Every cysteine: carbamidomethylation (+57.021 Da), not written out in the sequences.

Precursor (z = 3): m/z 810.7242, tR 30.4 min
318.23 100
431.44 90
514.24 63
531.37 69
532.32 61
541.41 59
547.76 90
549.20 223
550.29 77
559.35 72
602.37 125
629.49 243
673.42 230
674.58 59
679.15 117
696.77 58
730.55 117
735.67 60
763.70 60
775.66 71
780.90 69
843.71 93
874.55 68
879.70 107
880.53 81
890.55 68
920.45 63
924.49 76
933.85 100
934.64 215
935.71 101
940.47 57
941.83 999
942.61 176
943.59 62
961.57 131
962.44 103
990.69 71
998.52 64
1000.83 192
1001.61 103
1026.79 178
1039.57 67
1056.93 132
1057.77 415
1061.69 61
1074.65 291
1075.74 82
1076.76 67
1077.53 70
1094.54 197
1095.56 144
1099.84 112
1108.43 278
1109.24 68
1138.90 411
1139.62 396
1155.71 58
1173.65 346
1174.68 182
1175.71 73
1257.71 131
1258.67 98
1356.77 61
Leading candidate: SQYGLPEDAIVYCNFNQLYK[+8.0142] 0.99
Chemical formula: C104[13C]6H160N24[15N]2O34S
Theoretical neutral mass: 2429.1453 Da
Intensity explained: 67%
Backbone bonds with an ion: 14 of 19
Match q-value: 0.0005
Source protein: UDP-N-acetylglucosamine--peptide N-acetylglucosaminyltransferase 110 kDa subunit (Ogt, Q8CGY8)
Location: 833-852
Taxon: Mus musculus
Explained peaks: 318.23: y2, 431.44: y3, 531.37: b5-H2O, 541.41: y4-H2O, 547.76: y8^2, 549.20: b5, 550.29: b5 iso1, 559.35: y4, 629.49: y9^2 or b6-NH3, 673.42: y5, 674.58: y5 iso1, 679.15: y10^2, 735.67: y11^2, 879.70: b15^2, 890.55: b8, 934.64: y7, 935.71: y7 iso1, 941.83: y15^2, 961.57: b9, 1000.83: b17^2, 1026.79: y17^2, 1056.93: b18^2, 1074.65: b10, 1075.74: b10 iso1, 1077.53: y8-NH3, 1094.54: y8, 1095.56: y8 iso1, 1108.43: y18^2, 1138.90: b19^2, 1155.71: b11-H2O, 1173.65: b11, 1174.68: b11 iso1, 1257.71: y9, 1258.67: y9 iso1, 1356.77: y10

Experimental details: Sample species: Mus musculus. Sample details: material: embryonic stem cells; silac mix: empty vector IP (light) vs Tet1 FLAG IP (heavy). The digest was prepared with trypsin. The peptide ions were fragmented by CID; the mass spectrometer was LTQ Orbitrap Velos. Fragment masses are of low resolution, good to about 0.5 m/z.